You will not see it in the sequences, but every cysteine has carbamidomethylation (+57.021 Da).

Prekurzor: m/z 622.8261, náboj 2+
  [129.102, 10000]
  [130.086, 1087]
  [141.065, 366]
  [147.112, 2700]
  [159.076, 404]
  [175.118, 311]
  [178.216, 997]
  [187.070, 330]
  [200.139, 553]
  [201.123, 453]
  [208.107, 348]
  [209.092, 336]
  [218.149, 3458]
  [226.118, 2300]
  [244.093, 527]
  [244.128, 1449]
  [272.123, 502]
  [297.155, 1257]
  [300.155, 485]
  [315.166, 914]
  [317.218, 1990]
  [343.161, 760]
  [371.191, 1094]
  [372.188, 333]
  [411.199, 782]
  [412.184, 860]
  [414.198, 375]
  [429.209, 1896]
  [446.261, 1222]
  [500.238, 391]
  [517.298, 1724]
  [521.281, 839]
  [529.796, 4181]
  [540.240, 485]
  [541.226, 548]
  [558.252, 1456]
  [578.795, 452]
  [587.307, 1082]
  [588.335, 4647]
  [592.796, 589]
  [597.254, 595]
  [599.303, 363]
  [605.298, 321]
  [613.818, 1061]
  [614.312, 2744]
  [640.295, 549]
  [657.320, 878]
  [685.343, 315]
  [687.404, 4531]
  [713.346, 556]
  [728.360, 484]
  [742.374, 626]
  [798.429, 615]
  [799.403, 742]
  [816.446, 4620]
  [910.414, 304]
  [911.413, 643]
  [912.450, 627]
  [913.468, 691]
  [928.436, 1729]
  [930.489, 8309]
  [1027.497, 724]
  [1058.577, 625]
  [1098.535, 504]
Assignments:
147.112: y(1) +K
218.149: y(2) +A
317.218: y(3) +V
446.261: y(4) +E
517.298: y(5) +A
588.335: y(6) +A
687.404: y(7) +V
816.446: y(8) +E
930.489: y(9) +N
1058.577: y(10) +K
529.796: y(10)^2+
587.307: y(11)^2+ +D
187.070: b(2) +AD
315.166: b(3) +K
429.209: b(4) +N
558.252: b(5) +E
657.320: b(6) +V
728.360: b(7) +A
928.436: b(9) +AE
1027.497: b(10) +V
1098.535: b(11) +A
129.102: y(1)-H2O
130.086: y(1)-NH3
200.139: y(2)-H2O
201.123: y(2)-NH3
798.429: y(8)-H2O
913.468: y(9)-NH3
521.281: y(10)-NH3^2+
578.795: y(11)-NH3^2+
297.155: b(3)-H2O
411.199: b(4)-H2O
412.184: b(4)-NH3
540.240: b(5)-H2O
541.226: b(5)-NH3
640.295: b(6)-NH3
911.413: b(9)-NH3
159.076: a(2)
613.818: precursor-H2O^2+
614.312: precursor-NH3^2+
244.093: NE internal
244.128: DK internal
272.123: AAE internal
300.155: EVA internal
343.161: NEV internal
371.191: EVAA internal
372.188: KNE internal
414.198: NEVA internal
ID: ADKNEVAAEVAK (99%)
Mods: none; Theoretical neutral mass: 1243.6408 Da; Precursor error: -2.6 ppm; Explained intensity: 88%; Bonds covered: 11 of 11; Measured neutral mass: 1243.638 Da

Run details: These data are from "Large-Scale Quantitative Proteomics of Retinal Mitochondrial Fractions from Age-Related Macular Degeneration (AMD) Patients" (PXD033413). Source organism: Homo sapiens. Sample conditions: material: retinal pigment epithelium, organelle-enriched fraction; clinical group: no AMD (Minnesota Grading System stage 1). The digesting enzyme was trypsin. Instrument of acquisition: Orbitrap Fusion Lumos.